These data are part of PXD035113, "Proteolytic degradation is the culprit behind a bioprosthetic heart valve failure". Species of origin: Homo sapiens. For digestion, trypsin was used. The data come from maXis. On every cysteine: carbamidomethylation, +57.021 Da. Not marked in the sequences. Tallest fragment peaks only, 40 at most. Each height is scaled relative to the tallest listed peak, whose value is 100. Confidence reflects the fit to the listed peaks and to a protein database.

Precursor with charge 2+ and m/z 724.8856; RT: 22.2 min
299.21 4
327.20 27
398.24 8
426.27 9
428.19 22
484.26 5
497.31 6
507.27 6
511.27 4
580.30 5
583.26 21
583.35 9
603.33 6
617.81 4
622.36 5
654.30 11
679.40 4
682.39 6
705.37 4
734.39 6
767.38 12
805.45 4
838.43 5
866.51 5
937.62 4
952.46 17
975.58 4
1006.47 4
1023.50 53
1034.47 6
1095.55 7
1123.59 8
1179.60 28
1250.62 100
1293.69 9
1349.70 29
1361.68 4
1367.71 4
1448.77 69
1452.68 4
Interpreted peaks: no ion series assigned
Peptide matches: no peptide assigned
Measured neutral mass: 1447.757 Da